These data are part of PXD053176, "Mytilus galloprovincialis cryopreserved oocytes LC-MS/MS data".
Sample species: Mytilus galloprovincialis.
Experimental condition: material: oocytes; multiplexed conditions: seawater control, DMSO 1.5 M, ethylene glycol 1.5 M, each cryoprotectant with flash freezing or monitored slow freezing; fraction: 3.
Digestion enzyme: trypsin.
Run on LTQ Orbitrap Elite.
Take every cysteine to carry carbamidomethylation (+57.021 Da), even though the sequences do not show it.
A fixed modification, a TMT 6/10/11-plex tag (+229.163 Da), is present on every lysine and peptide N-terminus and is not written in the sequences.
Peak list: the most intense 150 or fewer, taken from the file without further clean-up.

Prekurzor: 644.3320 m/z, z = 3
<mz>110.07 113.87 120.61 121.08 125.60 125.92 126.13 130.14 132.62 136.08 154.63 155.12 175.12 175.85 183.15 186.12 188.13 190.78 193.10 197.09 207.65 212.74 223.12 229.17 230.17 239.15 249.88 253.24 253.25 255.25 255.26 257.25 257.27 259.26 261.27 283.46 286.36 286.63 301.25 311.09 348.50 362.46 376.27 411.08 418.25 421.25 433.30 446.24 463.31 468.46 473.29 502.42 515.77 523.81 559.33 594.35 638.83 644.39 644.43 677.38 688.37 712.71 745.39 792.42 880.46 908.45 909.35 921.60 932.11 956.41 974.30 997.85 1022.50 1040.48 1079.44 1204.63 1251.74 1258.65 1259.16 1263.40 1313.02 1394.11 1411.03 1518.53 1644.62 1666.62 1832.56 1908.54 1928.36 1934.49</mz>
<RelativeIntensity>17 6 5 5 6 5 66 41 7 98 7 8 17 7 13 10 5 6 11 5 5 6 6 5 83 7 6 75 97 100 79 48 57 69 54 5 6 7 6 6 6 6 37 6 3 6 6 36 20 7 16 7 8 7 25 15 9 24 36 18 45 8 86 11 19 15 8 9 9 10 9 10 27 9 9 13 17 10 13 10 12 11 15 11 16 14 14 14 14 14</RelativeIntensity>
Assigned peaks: 126.13 tag reporter, 130.14 tag reporter, 136.08 imm. Y, 230.17 cleaved tag, 376.27 y1, 418.25 a2, 446.24 b2, 463.31 y2, 559.33 b3, 594.35 y3, 677.38 y4-18, 688.37 b4, 745.39 b5, 792.42 y5-18, 880.46 a6, 908.45 b6, 1022.50 b7
Sequence: SELEGYNVDTMSK (prob. 0.99)
Calculated mass: 1929.9759 Da
Taxon: Mytilus galloprovincialis